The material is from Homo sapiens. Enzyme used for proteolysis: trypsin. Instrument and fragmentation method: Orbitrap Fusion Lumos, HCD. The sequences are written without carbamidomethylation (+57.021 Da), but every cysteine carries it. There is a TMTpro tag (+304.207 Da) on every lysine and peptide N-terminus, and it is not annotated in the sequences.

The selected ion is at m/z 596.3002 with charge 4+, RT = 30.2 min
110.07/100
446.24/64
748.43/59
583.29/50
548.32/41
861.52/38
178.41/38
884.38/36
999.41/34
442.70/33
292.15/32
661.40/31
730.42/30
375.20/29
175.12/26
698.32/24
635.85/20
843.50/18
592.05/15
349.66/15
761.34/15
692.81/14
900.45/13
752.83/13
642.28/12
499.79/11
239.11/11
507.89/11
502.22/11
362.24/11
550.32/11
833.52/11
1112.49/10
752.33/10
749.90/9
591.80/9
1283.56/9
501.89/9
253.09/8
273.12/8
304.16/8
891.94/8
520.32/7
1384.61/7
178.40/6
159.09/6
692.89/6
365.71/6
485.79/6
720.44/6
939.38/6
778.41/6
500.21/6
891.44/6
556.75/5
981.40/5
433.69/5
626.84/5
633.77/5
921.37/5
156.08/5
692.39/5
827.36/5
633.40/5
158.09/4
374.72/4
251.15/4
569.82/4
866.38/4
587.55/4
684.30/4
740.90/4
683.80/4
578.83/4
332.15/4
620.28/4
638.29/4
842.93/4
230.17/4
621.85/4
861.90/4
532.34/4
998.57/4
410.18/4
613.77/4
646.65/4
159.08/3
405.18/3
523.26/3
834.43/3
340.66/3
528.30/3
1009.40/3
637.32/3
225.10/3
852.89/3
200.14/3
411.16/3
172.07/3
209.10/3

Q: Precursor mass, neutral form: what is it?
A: With 1.00728 as the proton mass, (m/z − 1.00728) × 4 = 2381.172 Da.

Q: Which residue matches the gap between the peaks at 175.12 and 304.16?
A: The gap amounts to 129.04; the matching residue is glutamate (E) at residue mass 129.04.

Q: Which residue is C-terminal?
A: R, arginine.

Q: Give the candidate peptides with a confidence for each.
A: GWLSLHTGNLDGEDHAAER 0.99

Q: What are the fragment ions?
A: 175.12 [y1], 304.16 [y2], 375.20 [y3], 446.24 [y4], 583.29 [y5], 292.15 [y5(2+)], 698.32 [y6], 349.66 [y6(2+)], 827.36 [y7], 884.38 [y8], 442.70 [y8(2+)], 999.41 [y9], 500.21 [y9(2+)], 1112.49 [y10], 556.75 [y10(2+)], 613.77 [y11(2+)], 1283.56 [y12], 642.28 [y12(2+)], 1384.61 [y13], 692.81 [y13(2+)], 761.34 [y14(2+)], 507.89 [y14(3+)], 362.24 [b1], 548.32 [b2], 661.40 [b3], 748.43 [b4], 861.52 [b5], 998.57 [b6], 499.79 [b6(2+)], 550.32 [b7(2+)], 578.83 [b8(2+)], 635.85 [b9(2+)], 692.39 [b10(2+)], 749.90 [b11(2+)], 778.41 [b12(2+)], 842.93 [b13(2+)], 900.45 [b14(2+)], 158.09 [y1-NH3], 340.66 [y6-H2O(2+)], 405.18 [y7-H2O(2+)], 866.38 [y8-H2O], 433.69 [y8-H2O(2+)], 981.40 [y9-H2O], 633.77 [y12-NH3(2+)], 683.80 [y13-H2O(2+)], 684.30 [y13-NH3(2+)], 752.33 [y14-H2O(2+)], 852.89 [y16-NH3(2+)], 730.42 [b4-H2O], 843.50 [b5-H2O], 569.82 [b8-H2O(2+)], 626.84 [b9-H2O(2+)], 740.90 [b11-H2O(2+)], 891.44 [b14-H2O(2+)], 520.32 [a2], 633.40 [a3], 720.44 [a4], 833.52 [a5], 591.80 [precursor-H2O(4+)], 592.05 [precursor-NH3(4+)], 159.08 [int(TG)], 172.07 [int(GN)], 209.10 [int(HA)], 225.10 [int(DH-CO)], 239.11 [int(HT)], 251.15 [int(LH)], 253.09 [int(DH)], 273.12 [int(TGN)], 410.18 [int(HTGN)], 110.07 [imm. H], 159.09 [imm. W], 692.89 [b10(2+) isotope], 752.83 [y14-H2O(2+) isotope], 891.94 [b14-H2O(2+) isotope]

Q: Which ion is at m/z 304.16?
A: The peak at m/z 304.16 is assigned to y2, which represents the last 2 residues (ER), charge 1+.

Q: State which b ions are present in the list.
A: b1, b2, b3, b4, b5, b6, b7, b8, b9, b10, b11, b12, b13 and b14.

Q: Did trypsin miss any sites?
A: None.

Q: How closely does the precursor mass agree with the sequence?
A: The theoretical value, m/z 596.2994, yields a relative error of +1.3 ppm.